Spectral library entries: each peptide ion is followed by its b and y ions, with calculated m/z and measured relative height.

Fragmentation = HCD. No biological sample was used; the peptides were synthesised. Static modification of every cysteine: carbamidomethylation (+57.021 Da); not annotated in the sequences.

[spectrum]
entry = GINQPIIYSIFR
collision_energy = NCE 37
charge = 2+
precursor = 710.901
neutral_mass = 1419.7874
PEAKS
- 171.113:120 b2
- 175.119:100 y1
- 285.156:130 b3
- 322.187:90 y2
- 413.214:20 b4
- 435.271:40 y3
- 504.797:10 y8^2
- 522.303:100 y4
- 685.367:240 y5
- 798.451:220 y6
- 911.535:130 y7
- 1008.588:999 y8
- 1136.646:60 y9
- 1250.689:60 y10

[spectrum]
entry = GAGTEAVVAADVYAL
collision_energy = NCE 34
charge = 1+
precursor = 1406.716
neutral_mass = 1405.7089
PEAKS
- 287.135:190 b4
- 416.178:254 b5
- 487.215:555 b6
- 586.283:999 b7
- 685.352:539 b8
- 756.389:349 b9
- 827.426:190 b10
- 942.453:222 b11

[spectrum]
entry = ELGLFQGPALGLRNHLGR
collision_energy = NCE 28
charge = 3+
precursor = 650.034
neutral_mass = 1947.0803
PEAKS
- 175.119:20 y1
- 243.134:80 b2
- 300.155:130 b3
- 413.239:40 b4
- 461.770:30 y8^2
- 518.312:10 y9^2
- 560.308:10 b5
- 602.357:150 y11^2
- 630.868:899 y12^2
- 688.366:10 b6
- 694.897:729 y13^2
- 745.388:20 b7
- 768.431:999 y14^2
- 824.973:100 y15^2
- 853.484:559 y16^2

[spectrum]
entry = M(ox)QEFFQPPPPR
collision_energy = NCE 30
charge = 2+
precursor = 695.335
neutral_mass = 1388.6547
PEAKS
- 175.119:40 y1
- 272.172:30 y2
- 276.101:190 b2
- 369.224:150 y3
- 405.144:190 b3
- 466.277:130 y4
- 552.212:110 b4
- 563.330:999 y5
- 621.817:10 y10^2
- 691.389:160 y6
- 699.281:60 b5
- 827.339:30 b6
- 838.457:210 y7
- 985.525:280 y8
- 1021.445:10 b8
- 1114.568:210 y9
- 1242.627:40 y10

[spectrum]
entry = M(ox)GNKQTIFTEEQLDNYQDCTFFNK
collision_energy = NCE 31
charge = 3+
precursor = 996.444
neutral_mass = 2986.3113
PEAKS
- 147.113:310 y1
- 205.064:180 b2
- 261.156:999 y2
- 319.107:120 b3
- 338.658:60 b6^2
- 395.200:70 b7^2
- 408.224:919 y3
- 447.202:140 b4
- 468.734:70 b8^2
- 519.258:190 b9^2
- 555.293:649 y4
- 575.261:490 b5
- 583.779:80 b10^2
- 648.300:220 b11^2
- 656.340:420 y5
- 676.308:410 b6
- 712.330:90 b12^2
- 768.872:100 b13^2
- 789.392:949 b7
- 816.371:509 y6
- 826.385:50 b14^2
- 883.407:50 b15^2
- 931.398:669 y7
- 936.461:480 b8
- 1037.508:360 b9
- 1059.456:480 y8
- 1166.551:170 b10
- 1222.520:330 y9
- 1295.594:210 b11
- 1336.563:230 y10
- 1423.652:60 b12
- 1451.590:490 y11
- 1564.674:120 y12

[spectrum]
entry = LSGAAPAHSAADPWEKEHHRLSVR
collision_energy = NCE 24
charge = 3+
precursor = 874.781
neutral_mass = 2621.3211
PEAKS
- 175.119:30 y1
- 201.123:30 b2
- 258.145:20 b3
- 329.182:50 b4
- 400.219:160 b5
- 452.765:30 y7^2
- 497.272:30 b6
- 568.309:30 b7
- 581.334:30 y9^2
- 705.368:70 b8
- 787.421:999 y12^2
- 792.400:20 b9
- 844.934:20 y13^2
- 863.437:80 b10
- 880.453:30 y14^2
- 915.972:90 y15^2
- 959.488:170 y16^2
- 1028.017:140 y17^2
- 1049.501:340 b12
- 1063.536:40 y18^2
- 1112.062:759 y19^2
- 1147.580:90 y20^2
- 1211.610:40 y22^2
- 1224.612:30 b23^2
- 1573.835:20 y12

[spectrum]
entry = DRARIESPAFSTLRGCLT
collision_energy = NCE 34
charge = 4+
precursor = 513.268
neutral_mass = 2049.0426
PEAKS
- 120.066:505 y1
- 233.150:42 y2
- 250.140:11 b4^2
- 371.204:337 b6^2
- 414.720:147 b7^2
- 463.246:21 b8^2
- 498.765:610 b9^2
- 499.274:273 b4
- 534.290:63 b14^3
- 553.297:53 b15^3
- 572.299:231 b10^2
- 606.641:999 b16^3
- 615.815:53 b11^2
- 644.335:231 b17^3
- 666.339:42 b12^2
- 719.387:53 y6
- 722.881:11 b13^2
- 741.400:53 b6
- 820.435:32 y7
- 907.467:32 y8
- 909.457:11 b16^2

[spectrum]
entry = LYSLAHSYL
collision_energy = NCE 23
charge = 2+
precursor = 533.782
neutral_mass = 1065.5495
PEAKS
- 132.102:70 y1
- 277.155:330 b2
- 295.165:20 y2
- 364.187:60 b3
- 386.703:20 b7^2
- 395.708:10 y7^2
- 468.235:40 b8^2
- 477.240:40 y8^2
- 519.256:50 y4
- 590.293:90 y5
- 685.367:20 b6
- 703.377:80 y6
- 772.399:100 b7
- 790.409:999 y7
- 935.462:100 b8
- 953.473:180 y8

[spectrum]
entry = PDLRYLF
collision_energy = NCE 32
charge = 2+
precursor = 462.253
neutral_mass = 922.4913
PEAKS
- 166.086:180 y1
- 213.087:130 b2
- 323.171:150 b5^2
- 379.713:60 b6^2
- 482.272:120 b4
- 598.335:120 y4
- 645.336:130 b5
- 711.419:559 y5
- 758.420:100 b6
- 826.446:999 y6

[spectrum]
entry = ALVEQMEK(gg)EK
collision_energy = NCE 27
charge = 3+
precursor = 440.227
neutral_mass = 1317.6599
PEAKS
- 147.113:300 y1
- 185.128:909 b2
- 276.155:210 y2
- 284.197:140 b3
- 413.239:160 b4
- 453.721:240 y6^2
- 518.293:819 y3
- 541.298:170 b5
- 567.777:509 y8^2
- 624.319:70 y9^2
- 647.336:919 y4
- 778.376:999 y5
- 906.435:849 y6
- 1035.478:330 y7

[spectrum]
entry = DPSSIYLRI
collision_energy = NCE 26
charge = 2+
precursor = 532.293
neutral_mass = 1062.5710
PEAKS
- 132.102:20 y1
- 213.087:370 b2
- 288.203:150 y2
- 300.119:310 b3
- 339.221:40 y5^2
- 387.151:150 b4
- 401.287:220 y3
- 426.253:30 y7^2
- 466.745:160 b8^2
- 474.779:460 y8^2
- 500.235:80 b5
- 564.350:999 y4
- 663.298:50 b6
- 677.434:460 y5
- 764.466:519 y6
- 776.383:20 b7
- 851.499:559 y7
- 932.484:10 b8
- 948.551:10 y8

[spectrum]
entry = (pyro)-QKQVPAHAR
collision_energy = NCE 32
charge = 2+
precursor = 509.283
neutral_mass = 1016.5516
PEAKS
- 175.119:40 y1
- 240.134:100 b2
- 246.156:30 y2
- 276.156:30 y5^2
- 368.193:130 b3
- 383.215:30 y3
- 454.252:30 y4
- 467.261:190 b4
- 551.305:999 y5
- 650.373:120 y6
- 778.432:60 y7